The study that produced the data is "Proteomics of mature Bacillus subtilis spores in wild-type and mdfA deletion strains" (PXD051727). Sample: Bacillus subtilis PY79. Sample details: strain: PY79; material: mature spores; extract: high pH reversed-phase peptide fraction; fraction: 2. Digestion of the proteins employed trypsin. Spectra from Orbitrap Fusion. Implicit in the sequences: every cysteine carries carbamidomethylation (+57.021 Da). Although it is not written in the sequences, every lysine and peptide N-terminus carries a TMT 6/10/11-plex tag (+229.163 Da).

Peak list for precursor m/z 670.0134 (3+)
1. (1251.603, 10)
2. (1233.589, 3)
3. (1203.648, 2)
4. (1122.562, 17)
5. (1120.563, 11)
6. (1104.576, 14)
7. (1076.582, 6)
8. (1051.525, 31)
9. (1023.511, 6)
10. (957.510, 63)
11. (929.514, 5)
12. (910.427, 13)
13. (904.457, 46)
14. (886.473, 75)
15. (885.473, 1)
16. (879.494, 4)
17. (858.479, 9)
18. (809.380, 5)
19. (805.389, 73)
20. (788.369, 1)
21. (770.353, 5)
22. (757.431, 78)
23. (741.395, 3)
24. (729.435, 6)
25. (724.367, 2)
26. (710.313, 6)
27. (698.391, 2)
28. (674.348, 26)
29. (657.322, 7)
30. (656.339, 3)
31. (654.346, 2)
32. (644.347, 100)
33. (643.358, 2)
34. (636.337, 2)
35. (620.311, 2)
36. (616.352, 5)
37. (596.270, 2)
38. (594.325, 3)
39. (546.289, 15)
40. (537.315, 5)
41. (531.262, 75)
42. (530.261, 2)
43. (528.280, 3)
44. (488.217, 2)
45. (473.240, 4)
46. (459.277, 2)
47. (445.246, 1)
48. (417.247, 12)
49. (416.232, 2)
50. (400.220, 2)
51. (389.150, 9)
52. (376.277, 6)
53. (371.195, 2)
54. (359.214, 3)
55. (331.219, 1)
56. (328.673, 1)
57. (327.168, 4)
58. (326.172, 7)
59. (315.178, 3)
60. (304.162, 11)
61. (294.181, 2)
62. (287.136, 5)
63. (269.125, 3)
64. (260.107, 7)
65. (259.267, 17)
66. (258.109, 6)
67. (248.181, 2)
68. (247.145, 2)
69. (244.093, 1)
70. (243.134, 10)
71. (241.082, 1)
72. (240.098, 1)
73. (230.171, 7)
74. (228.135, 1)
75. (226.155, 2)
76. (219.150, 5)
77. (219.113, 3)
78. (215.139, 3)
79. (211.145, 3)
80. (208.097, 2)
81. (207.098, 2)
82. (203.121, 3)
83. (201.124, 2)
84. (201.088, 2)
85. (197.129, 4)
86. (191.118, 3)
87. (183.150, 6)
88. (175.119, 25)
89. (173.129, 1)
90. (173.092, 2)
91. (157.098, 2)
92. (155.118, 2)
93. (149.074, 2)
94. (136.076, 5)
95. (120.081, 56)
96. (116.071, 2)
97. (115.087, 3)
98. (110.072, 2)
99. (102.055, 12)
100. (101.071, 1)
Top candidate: EGDILEAFVMQEIER
Probability correct: 0.99
Modifications: only the fixed ones
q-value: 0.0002
From protein: Translation initiation factor IF-2 (infB, P17889)
Residues: 701-715
Fragment ions:
175.119: y1+
304.162: y2+
417.247: y3+
546.289: y4+
674.348: y5+
805.389: y6+
904.457: y7+
1051.525: y8+
1122.562: y9+
1251.603: y10+
359.214: b1+
416.232: b2+
531.262: b3+
644.347: b4+
757.431: b5+
886.473: b6+
957.510: b7+
1104.576: b8+
1203.648: b9+
287.136: y2-NH3+
400.220: y3-NH3+
528.280: y4-H2O+
656.339: y5-H2O+
657.322: y5-NH3+
328.673: y5-H2O++
788.369: y6-NH3+
1233.589: y10-H2O+
331.219: a1+
616.352: a4+
729.435: a5+
858.479: a6+
929.514: a7+
1076.582: a8+
173.092: EA-CO internal
191.118: AF-CO internal
201.088: EA internal
215.139: LE-CO internal
219.113: AF internal
219.150: FV-CO internal
240.098: QE-H2O internal
243.134: LE internal
247.145: FV internal
258.109: QE internal
260.107: MQ internal
371.195: QEI internal
389.150: MQE internal
488.217: VMQE internal
101.071: immonium Q
102.055: immonium E
120.081: immonium F
230.171: cleaved tag